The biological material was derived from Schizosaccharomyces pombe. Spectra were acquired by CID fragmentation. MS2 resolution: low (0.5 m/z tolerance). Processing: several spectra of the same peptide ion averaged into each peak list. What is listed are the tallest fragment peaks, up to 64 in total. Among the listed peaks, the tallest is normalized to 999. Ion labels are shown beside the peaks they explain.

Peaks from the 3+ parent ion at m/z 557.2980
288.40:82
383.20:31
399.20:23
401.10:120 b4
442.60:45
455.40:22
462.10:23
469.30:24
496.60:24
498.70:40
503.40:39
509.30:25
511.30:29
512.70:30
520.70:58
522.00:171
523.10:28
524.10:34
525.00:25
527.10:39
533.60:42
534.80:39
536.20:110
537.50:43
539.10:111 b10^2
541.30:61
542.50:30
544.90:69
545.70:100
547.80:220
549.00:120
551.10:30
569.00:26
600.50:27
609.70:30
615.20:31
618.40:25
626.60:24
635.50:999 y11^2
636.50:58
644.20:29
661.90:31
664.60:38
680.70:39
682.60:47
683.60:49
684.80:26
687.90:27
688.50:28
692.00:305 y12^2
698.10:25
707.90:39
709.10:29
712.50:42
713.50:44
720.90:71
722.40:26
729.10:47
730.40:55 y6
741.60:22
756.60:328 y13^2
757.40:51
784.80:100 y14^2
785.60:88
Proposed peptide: TGELPEAELHFSVIK
ID confidence: 0.99
PTMs: none
Chemical formula: C76H120N18O24
Theoretical neutral mass: 1668.8723 Da
Protein's organism: Schizosaccharomyces pombe
Stretches of unproven order: P5-L9, F11-K15